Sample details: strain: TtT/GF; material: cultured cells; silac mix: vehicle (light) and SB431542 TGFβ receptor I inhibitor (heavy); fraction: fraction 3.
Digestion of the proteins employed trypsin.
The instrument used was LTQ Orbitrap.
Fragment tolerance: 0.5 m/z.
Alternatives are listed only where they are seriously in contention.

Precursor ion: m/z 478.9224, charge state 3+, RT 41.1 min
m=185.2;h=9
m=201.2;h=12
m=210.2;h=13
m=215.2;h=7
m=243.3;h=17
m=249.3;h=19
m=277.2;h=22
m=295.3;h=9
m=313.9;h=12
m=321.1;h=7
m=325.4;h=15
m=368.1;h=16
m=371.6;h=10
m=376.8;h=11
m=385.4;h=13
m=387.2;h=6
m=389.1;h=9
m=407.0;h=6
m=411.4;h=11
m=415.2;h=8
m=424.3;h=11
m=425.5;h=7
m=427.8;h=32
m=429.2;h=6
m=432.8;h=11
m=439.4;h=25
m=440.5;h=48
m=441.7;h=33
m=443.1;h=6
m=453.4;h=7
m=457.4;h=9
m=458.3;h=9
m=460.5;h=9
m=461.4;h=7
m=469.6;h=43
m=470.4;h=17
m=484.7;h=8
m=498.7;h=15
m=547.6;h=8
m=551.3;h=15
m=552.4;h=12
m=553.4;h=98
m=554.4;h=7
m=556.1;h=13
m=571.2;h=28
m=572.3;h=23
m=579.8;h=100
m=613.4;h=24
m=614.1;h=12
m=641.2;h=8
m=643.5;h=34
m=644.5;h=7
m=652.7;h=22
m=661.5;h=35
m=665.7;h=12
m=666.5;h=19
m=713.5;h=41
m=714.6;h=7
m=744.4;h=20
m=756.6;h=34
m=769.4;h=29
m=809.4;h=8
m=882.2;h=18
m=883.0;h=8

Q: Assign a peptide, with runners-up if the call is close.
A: LYK(+6)DDQLLDDGK(+6) 99%

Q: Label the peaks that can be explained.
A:
- 210.2: y2
- 249.3: a2
- 277.2: b2
- 321.1: b5(2+)
- 325.4: y3
- 385.4: b6(2+)
- 387.2: y10(3+)
- 411.4: b3
- 440.5: y4
- 441.7: b7(2+)
- 498.7: b8(2+)
- 553.4: y5
- 554.4: y5 iso1
- 556.1: b9(2+)
- 579.8: y10(2+)
- 613.4: b10(2+) or a5
- 661.5: y11(2+)
- 666.5: y6
- 769.4: b6